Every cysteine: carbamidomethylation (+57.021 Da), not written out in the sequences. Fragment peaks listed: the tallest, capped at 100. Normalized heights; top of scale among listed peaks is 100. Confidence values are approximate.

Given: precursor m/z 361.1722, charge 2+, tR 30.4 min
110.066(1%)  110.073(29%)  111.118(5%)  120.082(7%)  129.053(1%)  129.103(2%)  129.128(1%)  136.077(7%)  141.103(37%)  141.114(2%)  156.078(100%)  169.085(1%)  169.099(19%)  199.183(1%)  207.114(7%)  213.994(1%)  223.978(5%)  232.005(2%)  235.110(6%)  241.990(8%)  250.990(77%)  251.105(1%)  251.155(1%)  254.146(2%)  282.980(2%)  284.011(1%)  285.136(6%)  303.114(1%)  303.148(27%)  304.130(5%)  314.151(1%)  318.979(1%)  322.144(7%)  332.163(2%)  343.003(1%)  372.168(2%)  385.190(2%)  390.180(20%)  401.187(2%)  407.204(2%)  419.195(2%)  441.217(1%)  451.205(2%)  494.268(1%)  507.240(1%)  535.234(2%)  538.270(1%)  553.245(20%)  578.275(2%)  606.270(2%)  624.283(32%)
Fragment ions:
| m/z | ion |
|---|---|
| 156.078 | y1 |
| 303.148 | y2 |
| 390.180 | y3 |
| 553.245 | y4 |
| 624.283 | y5 |
| 169.099 | b2 |
| 332.163 | b3 |
| 419.195 | b4 |
| 285.136 | y2-H2O |
| 372.168 | y3-H2O |
| 535.234 | y4-H2O |
| 606.270 | y5-H2O |
| 314.151 | b3-H2O |
| 401.187 | b4-H2O |
| 141.103 | a2 |
| 207.114 | internal AY-CO |
| 235.110 | internal AY |
| 251.105 | internal YS |
| 304.130 | internal AYS-H2O |
| 322.144 | internal AYS |
| 110.073 | imm(H) |
| 120.082 | imm(F) |
| 136.077 | imm(Y) |
Peptide: PAYSFH, probability 0.98
PTMs: none
Molecular formula: C35H44N8O9
Precursor mass error: +9.3 ppm
Explained intensity: 73%
Residues the ladder does not order: none

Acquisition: The sample comes from Homo sapiens. Which fragmentation method? HCD.